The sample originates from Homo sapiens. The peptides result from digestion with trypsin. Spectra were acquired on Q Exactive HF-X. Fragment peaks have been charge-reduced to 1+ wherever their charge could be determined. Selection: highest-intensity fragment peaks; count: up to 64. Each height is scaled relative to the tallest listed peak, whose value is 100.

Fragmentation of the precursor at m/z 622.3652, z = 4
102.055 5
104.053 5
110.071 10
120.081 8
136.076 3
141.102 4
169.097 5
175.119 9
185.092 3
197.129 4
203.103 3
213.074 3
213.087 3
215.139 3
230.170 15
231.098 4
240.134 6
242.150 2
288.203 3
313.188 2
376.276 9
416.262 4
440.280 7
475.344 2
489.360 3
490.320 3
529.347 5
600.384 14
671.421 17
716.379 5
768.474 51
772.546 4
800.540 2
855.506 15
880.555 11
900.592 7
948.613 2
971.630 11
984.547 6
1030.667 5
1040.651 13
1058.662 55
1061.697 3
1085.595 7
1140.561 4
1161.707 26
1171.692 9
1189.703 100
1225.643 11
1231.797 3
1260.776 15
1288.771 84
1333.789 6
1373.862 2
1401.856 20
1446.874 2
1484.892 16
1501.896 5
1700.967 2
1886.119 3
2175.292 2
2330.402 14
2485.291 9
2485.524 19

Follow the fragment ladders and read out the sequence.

Precursor m/z 622.3652, charge 4+, neutral mass 2485.432 Da.

y ladder, starting at 19.018 for water plus a proton, read from the C-terminus:
y1 175.119: +156.101 = R
y2 288.203: +113.084 = L/I
y3 416.262: +128.059 = Q
y4 529.347: +113.085 = L/I
y5 600.384: +71.037 = A
y6 671.421: +71.037 = A
y7 768.474: +97.053 = P
y8 855.506: +87.032 = S
y9 984.547: +129.041 = E
y10 1085.595: +101.048 = T
The gap from the last y ion to the whole peptide (MH+) is 1400.84, which corresponds to a stretch that the mass alone does not identify

The b series goes from the N-terminus, and its starting value is a proton (1.007):
b ion 900.592: +899.585 = a stretch that the mass alone does not identify
b ion 971.630: +71.038 = A
b ion 1058.662: +87.032 = S
b ion 1189.703: +131.041 = M
b ion 1288.771: +99.068 = V
b ion 1401.856: +113.085 = L/I

That gives [899.585 Da]ASMVLTESPAALQLR; these steps do not settle the rest. Read L as L or I.

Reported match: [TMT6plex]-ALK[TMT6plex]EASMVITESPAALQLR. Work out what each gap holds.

[TMT6plex]-ALK[TMT6plex]E accounts for the 899.585 gap (calc. 899.585).
The peptide's calculated mass is 2485.434 Da.

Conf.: almost certain
Interpreted peaks: 1189.703 = b7, 1288.771 = b8, 1058.662 = b6, 768.474 = y7, 1161.707 = a7, 1401.856 = b9, 671.421 = y6, 1484.892 = b10-H2O, 1260.776 = a8, 855.506 = y8, 230.170 = whole tag, 600.384 = y5, 1040.651 = b6-H2O, 971.630 = b5, 175.119 = y1, 1171.692 = b7-H2O, 900.592 = b4, 1085.595 = y10, 240.134 = PAA internal, 984.547 = y9, 529.347 = y4, 102.055 = immonium E, 1030.667 = a6, 169.097 = PA internal, 104.053 = immonium M, 141.102 = PA-CO internal, 416.262 = y3, 231.098 = TE internal, 197.129 = IT-H2O internal, 185.092 = SP internal, 203.103 = TE-CO internal, 288.203 = y2, 213.087 = TE-H2O internal, 215.139 = IT internal, 1700.967 = b12-H2O, 313.188 = ALQ internal, 1373.862 = a9, 242.150 = LQ internal